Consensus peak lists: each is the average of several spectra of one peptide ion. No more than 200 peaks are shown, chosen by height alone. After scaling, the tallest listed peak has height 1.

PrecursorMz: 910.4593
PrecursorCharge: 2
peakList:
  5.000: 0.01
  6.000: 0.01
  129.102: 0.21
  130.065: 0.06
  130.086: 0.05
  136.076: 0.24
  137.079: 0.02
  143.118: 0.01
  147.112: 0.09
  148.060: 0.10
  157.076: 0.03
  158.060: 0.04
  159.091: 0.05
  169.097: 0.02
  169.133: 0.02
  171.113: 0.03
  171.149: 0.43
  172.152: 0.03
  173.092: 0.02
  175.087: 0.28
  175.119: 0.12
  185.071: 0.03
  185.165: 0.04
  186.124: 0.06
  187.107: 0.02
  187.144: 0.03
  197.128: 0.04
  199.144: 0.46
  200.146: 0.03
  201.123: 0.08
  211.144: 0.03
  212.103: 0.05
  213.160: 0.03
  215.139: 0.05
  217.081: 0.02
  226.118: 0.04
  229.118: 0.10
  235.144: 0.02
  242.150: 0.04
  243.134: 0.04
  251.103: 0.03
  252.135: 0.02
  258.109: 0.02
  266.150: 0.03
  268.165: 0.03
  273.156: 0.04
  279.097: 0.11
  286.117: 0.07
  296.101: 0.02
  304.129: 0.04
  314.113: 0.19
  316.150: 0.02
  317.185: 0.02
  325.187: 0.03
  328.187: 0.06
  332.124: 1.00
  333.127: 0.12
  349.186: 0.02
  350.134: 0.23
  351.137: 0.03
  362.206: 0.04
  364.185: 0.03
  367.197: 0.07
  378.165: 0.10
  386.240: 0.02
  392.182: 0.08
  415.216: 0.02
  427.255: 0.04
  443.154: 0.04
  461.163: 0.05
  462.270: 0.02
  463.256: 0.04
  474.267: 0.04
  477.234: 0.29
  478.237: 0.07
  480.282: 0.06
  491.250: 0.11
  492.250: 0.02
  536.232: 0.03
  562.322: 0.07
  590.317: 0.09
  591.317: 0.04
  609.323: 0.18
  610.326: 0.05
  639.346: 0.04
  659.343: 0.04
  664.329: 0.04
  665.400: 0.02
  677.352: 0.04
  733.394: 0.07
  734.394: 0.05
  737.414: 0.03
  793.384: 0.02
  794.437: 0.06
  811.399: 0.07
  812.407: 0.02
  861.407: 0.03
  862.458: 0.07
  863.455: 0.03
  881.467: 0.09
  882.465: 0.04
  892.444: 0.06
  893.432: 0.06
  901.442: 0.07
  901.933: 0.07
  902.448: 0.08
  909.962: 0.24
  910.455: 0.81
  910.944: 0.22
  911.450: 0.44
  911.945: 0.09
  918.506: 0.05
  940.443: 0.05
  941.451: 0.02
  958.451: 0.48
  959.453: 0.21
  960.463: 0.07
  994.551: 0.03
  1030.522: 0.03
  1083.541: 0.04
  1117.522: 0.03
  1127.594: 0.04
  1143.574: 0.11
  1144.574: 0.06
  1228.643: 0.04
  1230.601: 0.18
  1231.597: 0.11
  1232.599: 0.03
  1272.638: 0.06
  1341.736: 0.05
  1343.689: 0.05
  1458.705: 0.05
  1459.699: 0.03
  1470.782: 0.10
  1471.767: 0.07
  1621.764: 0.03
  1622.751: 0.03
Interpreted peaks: y1 +E (148.060), y2 +W(+15.99) (350.134), y7 (861.407), y8 +P (958.451), y10 +GK (1143.574), y11 +S (1230.601), y12 +I (1343.689), y13 +D (1458.705), y14 +Y (1621.764), y14^2+ (811.399), b2 +VV (199.144), b3 +Y (362.206), b4 +D (477.234), b5 +I (590.317), b6 +S (677.352), b8 +GK (862.458), b11 +PPA (1127.594), b12 +T (1228.643), b13 +I (1341.736), b14 +E (1470.782), y2-H2O (332.124), y3-H2O (461.163), y8-H2O (940.443), b6-H2O (659.343), a2 (171.149), a5 (562.322), parent-H2O^2+ (901.442), parent-NH3^2+ (901.933), parent^2+ (910.455), int(PA) (169.097), int(AT) (173.092), int(GK) (186.124), int(TI-CO) (187.144), int(TI-H2O) (197.128), int(IS) (201.123), int(TI) (215.139), int(DI) (229.118), int(IE) (243.134), int(YD-CO) (251.103), int(PPA) (266.150), int(SGK) (273.156), int(YD) (279.097), int(DIS) (316.150), int(PPAT) (367.197), int(VYD) (378.165), int(ISGK) (386.240), int(YDI) (392.182), int(ATIE) (415.216), int(PPATI) (480.282), int(VYDI) (491.250), int(PPATIE) (609.323), imm Y (136.076), imm W (159.091), imm Y iso1 (137.079), a2 iso1 (172.152), b2 iso1 (200.146), y2-H2O iso1 (333.127), y2 iso1 (351.137), b4 iso1 (478.237), int(VYDI) iso1 (492.250), b5 iso1 (591.317), int(PPATIE) iso1 (610.326), b8 iso1 (863.455), parent-NH3^2+ iso1 (902.448), parent^2+ iso1 (910.944), parent^2+ iso2 (911.450), parent^2+ iso3 (911.945), y8-H2O iso1 (941.451), y8 iso1 (959.453), y8 iso2 (960.463), y10 iso1 (1144.574), y11 iso1 (1231.597), y11 iso2 (1232.599), y13 iso1 (1459.699), b14 iso1 (1471.767), y14 iso1 (1622.751)
Candidate: VVYDISGKPPATIEW(+15.99)E
Match confidence: 0.99
Molecular formula: C84H126N18O27 | Calculated monoisotopic mass: 1818.9040 Da | Explained intensity: 74% | Bond coverage: 12 of 15 | Protein: GMP synthase [glutamine-hydrolyzing] (guaA, P04079) | Residues: 510-525 | Organism: Escherichia coli | Residues whose order the peaks leave open: G7-K8, P10-A11

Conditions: This sample is of Escherichia coli origin. MS2 fragmentation method: HCD.